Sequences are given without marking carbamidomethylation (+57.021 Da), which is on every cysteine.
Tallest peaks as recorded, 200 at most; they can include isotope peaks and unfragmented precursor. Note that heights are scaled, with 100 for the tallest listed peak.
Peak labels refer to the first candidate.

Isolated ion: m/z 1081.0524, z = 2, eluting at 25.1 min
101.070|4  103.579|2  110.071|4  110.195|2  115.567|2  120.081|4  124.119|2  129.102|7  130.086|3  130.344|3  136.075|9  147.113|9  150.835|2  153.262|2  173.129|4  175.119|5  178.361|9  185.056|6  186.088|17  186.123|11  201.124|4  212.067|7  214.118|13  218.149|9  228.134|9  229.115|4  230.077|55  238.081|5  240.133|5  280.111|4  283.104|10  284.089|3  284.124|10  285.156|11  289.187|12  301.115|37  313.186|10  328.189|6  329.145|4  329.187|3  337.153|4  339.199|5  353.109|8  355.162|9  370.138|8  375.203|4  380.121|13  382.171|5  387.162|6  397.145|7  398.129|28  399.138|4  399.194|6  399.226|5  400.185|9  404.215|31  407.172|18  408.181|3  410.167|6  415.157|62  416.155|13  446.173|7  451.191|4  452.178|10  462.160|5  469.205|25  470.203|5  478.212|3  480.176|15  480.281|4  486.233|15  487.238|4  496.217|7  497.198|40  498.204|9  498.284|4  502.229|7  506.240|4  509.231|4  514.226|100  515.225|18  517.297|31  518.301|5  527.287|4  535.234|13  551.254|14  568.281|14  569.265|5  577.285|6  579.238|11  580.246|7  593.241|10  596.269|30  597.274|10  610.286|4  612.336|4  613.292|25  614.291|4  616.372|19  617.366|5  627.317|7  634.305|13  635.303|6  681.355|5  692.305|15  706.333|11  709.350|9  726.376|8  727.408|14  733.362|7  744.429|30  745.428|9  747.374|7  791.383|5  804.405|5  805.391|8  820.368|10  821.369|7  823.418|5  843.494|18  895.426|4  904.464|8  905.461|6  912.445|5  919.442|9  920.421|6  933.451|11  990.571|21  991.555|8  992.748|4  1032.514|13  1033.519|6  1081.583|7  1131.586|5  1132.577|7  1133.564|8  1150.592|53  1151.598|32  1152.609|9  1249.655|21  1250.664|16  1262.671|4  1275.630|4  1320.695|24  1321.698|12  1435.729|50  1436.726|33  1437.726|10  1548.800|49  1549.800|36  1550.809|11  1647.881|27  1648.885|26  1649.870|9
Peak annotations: y1 147.113 | y2 218.149 | y3 289.187 | y4 404.215 | y5 517.297 | y6 616.372 | y7 744.429 | y8 843.494 | y9 990.571 | y10 1150.592 | y11 1249.655 | y12 1320.695 | y13 1435.729 | y14 1548.800 | y15 1647.881 | b2 230.077 | b3 301.115 | b4 415.157 | b5 514.226 | b6 613.292 | b7 726.376 | b9 912.445 | y1-H2O 129.102 | y1-NH3 130.086 | y2-NH3 201.124 | y7-NH3 727.408 | y10-H2O 1132.577 | y10-NH3 1133.564 | b2-H2O 212.067 | b3-H2O 283.104 | b3-NH3 284.089 | b4-H2O 397.145 | b4-NH3 398.129 | b5-H2O 496.217 | b5-NH3 497.198 | b6-NH3 596.269 | b7-NH3 709.350 | b9-NH3 895.426 | a4 387.162 | a5 486.233 | int. NA 186.088 | int. NV-CO 186.123 | int. NV 214.118 | int. VQ 228.134 | int. ANV 285.156 | int. NVV 313.186 | int. VID 328.189 | int. FVQ 375.203 | int. VIDA 399.226 | int. DAVC 446.173 | int. AVCF 478.212 | int. VCFV 506.240 | int. CFVQ 535.234 | immonium Q 101.070 | immonium F 120.081 | a5 13C 487.238 | b5-NH3 13C 498.204 | b5 13C 515.225 | y5 13C 518.301 | b6-NH3 13C 597.274 | b6 13C 614.291 | y7 13C 745.428 | y10 13C 1151.598 | y10 13C2 1152.609 | y11 13C 1250.664 | y12 13C 1321.698 | y13 13C 1436.726 | y13 13C2 1437.726 | y14 13C 1549.800 | y14 13C2 1550.809 | y15 13C 1648.885
Sequence: DNANVVIDAVCFVQVIDAAK - 99%
Modified residues: only the fixed ones
Formula: C94H153N25O31S
Calculated monoisotopic mass: 2160.0885 Da
Mass error: +0.8 ppm
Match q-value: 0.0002
From protein: Protein QmcA (VC_0976, Q9KTC6)
Residues: 81-100
Measured neutral mass: 2160.090 Da
Order not fixed by the main ion series: D1-N2

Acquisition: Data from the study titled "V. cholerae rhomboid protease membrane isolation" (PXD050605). Sample from Vibrio cholerae O1 biovar El Tor str. N16961. Conditions of this sample: strain: N16961; material: membrane fraction; fraction: gel band 10. Enzymatic digestion was performed using trypsin. MS instrument: Orbitrap Fusion Lumos.